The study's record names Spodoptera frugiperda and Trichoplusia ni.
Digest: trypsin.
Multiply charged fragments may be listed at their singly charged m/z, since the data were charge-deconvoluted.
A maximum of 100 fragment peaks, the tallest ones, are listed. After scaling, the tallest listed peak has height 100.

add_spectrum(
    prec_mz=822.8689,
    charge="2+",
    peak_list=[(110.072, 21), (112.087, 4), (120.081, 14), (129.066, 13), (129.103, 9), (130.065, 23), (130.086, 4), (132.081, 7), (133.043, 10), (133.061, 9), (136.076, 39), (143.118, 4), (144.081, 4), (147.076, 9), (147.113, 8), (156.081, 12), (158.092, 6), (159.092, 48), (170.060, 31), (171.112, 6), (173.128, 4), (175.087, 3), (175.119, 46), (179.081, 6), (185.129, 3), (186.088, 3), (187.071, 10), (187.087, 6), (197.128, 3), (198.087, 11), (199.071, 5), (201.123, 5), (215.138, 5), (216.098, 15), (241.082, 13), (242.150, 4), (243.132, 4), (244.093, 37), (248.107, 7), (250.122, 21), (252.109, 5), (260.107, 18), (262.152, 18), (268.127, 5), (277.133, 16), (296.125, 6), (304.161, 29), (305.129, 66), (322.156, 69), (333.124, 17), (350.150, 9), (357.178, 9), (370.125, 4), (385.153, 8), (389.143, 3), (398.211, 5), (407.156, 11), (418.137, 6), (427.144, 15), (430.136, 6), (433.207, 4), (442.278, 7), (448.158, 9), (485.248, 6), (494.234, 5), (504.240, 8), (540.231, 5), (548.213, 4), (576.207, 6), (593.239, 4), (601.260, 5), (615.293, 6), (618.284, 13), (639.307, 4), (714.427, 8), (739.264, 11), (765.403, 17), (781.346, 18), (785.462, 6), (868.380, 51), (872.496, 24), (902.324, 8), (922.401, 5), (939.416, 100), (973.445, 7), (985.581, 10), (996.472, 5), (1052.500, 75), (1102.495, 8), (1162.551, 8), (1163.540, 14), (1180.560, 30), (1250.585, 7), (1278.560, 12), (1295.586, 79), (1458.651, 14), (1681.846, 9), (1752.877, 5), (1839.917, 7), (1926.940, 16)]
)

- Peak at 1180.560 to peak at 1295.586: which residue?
  The residue matching the gap of 115.026 is asparagine (N) with deamidation, residue mass 115.027.

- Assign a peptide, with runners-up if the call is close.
  WYN(deam)QIASYNAEER - 0.99

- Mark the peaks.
  175.119 is y1 | 304.161 is y2 | 433.207 is y3 | 504.240 is y4 | 618.284 is y5 | 781.346 is y6 | 868.380 is y7 | 939.416 is y8 | 1052.500 is y9 | 1180.560 is y10 | 1295.586 is y11 | 1458.651 is y12 | 350.150 is b2 | 593.239 is b4 | 158.092 is y1-NH3 | 601.260 is y5-NH3 | 1162.551 is y10-H2O | 1163.540 is y10-NH3 | 1278.560 is y11-NH3 | 576.207 is b4-NH3 | 322.156 is a2 | 185.129 is int. IA | 186.088 is int. NA | 216.098 is int. N(deam)Q-CO | 242.150 is int. QI | 244.093 is int. N(deam)Q | 357.178 is int. N(deam)QI | 407.156 is int. YN(deam)Q | 112.087 is immonium R-NH3 | 136.076 is immonium Y | 159.092 is immonium W

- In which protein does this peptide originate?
  Elongation factor 1-beta' (LOC118271654, A0A2H1WH12, Spodoptera frugiperda), residues 55 to 67.